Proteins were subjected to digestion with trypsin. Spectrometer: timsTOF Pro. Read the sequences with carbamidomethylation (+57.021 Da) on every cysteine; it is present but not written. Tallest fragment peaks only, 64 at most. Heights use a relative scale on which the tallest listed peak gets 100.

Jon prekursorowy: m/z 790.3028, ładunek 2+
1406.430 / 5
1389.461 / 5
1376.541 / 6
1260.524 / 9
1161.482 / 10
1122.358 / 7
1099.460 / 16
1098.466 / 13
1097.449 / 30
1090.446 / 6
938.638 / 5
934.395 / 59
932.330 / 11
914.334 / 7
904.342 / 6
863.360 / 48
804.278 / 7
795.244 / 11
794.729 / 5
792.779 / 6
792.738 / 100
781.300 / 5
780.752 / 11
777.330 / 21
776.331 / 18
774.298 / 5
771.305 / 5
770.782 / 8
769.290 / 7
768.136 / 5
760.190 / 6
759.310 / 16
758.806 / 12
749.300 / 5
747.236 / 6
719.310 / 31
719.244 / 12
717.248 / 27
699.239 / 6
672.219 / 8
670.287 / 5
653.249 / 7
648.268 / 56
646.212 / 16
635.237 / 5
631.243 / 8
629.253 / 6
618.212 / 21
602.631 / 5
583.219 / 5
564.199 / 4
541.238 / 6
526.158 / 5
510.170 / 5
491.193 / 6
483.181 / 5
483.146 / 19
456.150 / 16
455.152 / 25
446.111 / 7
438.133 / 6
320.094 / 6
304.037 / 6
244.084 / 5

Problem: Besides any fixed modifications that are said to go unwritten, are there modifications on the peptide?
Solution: Yes. Modification list: oxidation on M2.

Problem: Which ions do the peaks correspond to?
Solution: 320.094: b_3, 455.152: a_4, 483.146: b_4, 618.212: a_5, 631.243: y_5-NH3, 646.212: b_5, 648.268: y_5, 653.249: b_6-CH4SO, 699.239: b_6-H2O, 717.248: b_6, 719.310: y_6, 759.310: y_7-NH3, 776.331: y_7, 781.300: parent-H2O++, 804.278: b_7, 863.360: y_8, 904.342: a_9, 914.334: b_9-H2O, 932.330: b_9, 934.395: y_9, 1097.449: y_10, 1260.524: y_11

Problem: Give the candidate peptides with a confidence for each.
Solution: GM[+15.9949]DYYASGAPCTDR
Match probability: 0.99